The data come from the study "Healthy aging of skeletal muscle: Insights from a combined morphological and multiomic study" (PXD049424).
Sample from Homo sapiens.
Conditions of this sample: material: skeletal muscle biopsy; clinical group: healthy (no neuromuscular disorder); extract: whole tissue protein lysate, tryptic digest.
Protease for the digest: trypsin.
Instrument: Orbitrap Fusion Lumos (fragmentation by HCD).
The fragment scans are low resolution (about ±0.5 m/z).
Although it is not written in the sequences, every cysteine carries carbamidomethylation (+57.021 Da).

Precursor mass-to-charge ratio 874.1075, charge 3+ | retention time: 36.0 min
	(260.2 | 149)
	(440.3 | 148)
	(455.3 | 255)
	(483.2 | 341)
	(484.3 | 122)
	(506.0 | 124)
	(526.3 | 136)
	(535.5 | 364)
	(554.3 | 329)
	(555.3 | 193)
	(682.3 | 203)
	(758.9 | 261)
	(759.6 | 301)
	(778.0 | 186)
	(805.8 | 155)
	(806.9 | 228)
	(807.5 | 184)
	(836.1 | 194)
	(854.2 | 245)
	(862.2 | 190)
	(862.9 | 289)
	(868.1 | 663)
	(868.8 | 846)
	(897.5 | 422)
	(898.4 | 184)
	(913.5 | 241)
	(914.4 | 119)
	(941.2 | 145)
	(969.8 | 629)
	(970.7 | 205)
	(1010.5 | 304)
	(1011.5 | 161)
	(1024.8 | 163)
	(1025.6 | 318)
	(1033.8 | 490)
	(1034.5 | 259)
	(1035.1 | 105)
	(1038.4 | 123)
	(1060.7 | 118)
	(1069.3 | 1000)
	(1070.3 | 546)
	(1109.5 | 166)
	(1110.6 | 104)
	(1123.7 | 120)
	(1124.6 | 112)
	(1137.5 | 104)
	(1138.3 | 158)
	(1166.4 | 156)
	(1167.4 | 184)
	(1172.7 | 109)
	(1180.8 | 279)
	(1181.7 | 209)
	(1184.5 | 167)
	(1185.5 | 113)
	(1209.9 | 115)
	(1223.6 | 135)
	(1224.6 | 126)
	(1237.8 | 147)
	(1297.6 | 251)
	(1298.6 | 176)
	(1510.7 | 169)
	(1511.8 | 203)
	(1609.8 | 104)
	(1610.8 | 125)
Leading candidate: NSSGHAQGSAIVNVLDRPGPCQNLK at M+1 (prob. 45%) or NSSGHAQGSAIVNVLDRPGPCQN(deam)LK (prob. 25%) or NSSGHAQGSAIVNVLDRPGPCQ(deam)NLK (prob. 5%) or anything else (prob. 25%)
Observed mass: 2619.301 Da (M+1 peak)
Assigned peaks for the leading candidate: {"y20^2": 1069.3, "prec-H2O^3": 868.1, "y18^2": 969.8, "y19^2": 1033.8, "y16^2 or b10": 897.5, "y9^2": 535.5, "b5": 483.2, "b6": 554.3, "b11": 1010.5, "y6": 759.6, "b23^2": 1180.8, "y21^3": 758.9, "a5": 455.3, "y11": 1297.6, "b17^2": 854.2, "y8": 913.5, "y23^3": 806.9, "b7": 682.3, "y15^2": 862.2, "y22^3": 778.0, "y11 iso1": 1298.6, "y13": 1510.7, "y10": 1184.5, "b12": 1109.5, "b11 iso1": 1011.5, "y22^2": 1166.4, "y14^2": 805.8, "y2": 260.2, "y17^2": 941.2, "b13": 1223.6, "b13 iso1": 1224.6, "y14 iso1": 1610.8, "b11^2": 506.0, "b22^2": 1123.7, "y8 iso1": 914.4, "y23^2": 1209.9, "y10 iso1": 1185.5, "b12 iso1": 1110.6, "y21^2": 1137.5, "y14": 1609.8}